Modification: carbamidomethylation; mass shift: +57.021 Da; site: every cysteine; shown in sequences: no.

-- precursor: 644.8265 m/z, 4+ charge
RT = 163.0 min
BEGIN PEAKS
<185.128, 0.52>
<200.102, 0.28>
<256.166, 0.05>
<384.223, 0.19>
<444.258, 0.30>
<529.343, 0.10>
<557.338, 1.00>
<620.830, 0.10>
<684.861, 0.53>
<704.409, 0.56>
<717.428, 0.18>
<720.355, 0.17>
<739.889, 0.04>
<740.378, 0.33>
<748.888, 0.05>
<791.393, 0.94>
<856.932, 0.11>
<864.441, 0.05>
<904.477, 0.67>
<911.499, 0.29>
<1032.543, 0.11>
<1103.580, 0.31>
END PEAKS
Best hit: RSSIIFCSEQGASELGHTASVLAR
Probability correct: 90%
PTMs: only the fixed ones; Calculated mass: 2575.2813 Da; Error: -1.7 ppm; Backbone bonds with an ion: 9 of 23; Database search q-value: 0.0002; Protein's organism: Pseudomonas putida; Precursor neutral mass: 2575.277 Da; Residues the ladder does not order: R1-I4, S8-E9, G11-A12, S13-L15, G16-H17, T18-R24
Interpreted peaks: 185.128 is internal LA | 444.258 is b4+ | 529.343 is a5+ | 557.338 is b5+ | 620.830 is y12++ | 684.861 is y14++ | 704.409 is b6+ | 717.428 is y7+ | 739.889 is y15-H2O++ | 740.378 is y15-NH3++ | 748.888 is y15++ | 856.932 is y17++ | 864.441 is b7+ | 911.499 is y9+

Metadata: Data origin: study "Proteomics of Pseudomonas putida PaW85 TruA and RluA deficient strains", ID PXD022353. Organism: Pseudomonas putida KT2440. The protease used was trypsin. Instrument for these spectra: LTQ Orbitrap XL.